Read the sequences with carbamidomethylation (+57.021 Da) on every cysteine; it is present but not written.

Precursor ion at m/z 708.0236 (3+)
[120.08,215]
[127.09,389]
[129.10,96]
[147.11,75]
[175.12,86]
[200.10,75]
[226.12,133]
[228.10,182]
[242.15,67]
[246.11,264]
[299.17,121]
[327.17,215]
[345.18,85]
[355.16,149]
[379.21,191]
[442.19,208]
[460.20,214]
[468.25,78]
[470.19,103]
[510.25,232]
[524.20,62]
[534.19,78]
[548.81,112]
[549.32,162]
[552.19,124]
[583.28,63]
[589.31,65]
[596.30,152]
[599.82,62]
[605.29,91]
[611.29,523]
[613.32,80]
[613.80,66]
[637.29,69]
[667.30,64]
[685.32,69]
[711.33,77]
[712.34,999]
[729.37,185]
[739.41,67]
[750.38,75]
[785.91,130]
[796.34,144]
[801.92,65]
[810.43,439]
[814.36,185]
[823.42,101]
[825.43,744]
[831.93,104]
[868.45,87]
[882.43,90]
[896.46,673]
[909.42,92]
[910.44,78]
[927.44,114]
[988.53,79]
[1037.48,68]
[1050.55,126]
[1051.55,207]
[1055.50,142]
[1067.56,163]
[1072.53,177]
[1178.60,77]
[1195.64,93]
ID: SGTVDPQELQK[+43.0058]ALTTMGFR
Confidence: strong, 90%
Competing matches: none found
Modified residues: carbamylation on K11; Molecular formula: C90H148N26O31S; Calculated monoisotopic mass: 2121.0525 Da; Precursor error: -1.6 ppm; Intensity explained: 68%; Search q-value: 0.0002; Protein's organism: Homo sapiens; Precursor neutral mass: 2121.049 Da; Order not fixed by the main ion series: S1-T3, P6-Q7, G17-F18
Fragment matches:
712.34 y6
825.43 y7
896.46 y8
611.29 y5
246.11 b3
510.25 y4
327.17 b4-H2O
120.08 immonium F
460.20 b5
442.19 b5-H2O
379.21 y3
814.36 b8
228.10 b3-H2O
1067.56 y9
596.30 int(PQELQ)
355.16 int(PQE)
796.34 b8-H2O
1055.50 b10
226.12 int(PQ)
1050.55 y9-NH3
927.44 b9
831.93 y14++
470.19 int(DPQE)
823.42 y14-NH3++
909.42 b9-H2O
605.29 b11-NH3++
175.12 y1
345.18 b4
468.25 int(PQEL)
1178.60 y10-NH3
685.32 b7
1037.48 b10-H2O
242.15 int(LQ)
613.80 b11++
589.31 y10-H2O++
667.30 b7-H2O

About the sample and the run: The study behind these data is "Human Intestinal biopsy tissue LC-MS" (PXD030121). The analysed material came from Homo sapiens. Biopsy ground in liquid nitrogen, TCA/acetone precipitation, urea solubilisation, reduction/alkylation, trypsin digestion; EASY-nLC 1200 nanoflow LC, Orbitrap Exploris 480, label-free. Conditions of this sample: material: colon biopsy tissue; clinical group: severe ulcerative colitis; treatment: none (no infliximab history). Digestion enzyme: trypsin. Acquired on Orbitrap Exploris 480 with HCD.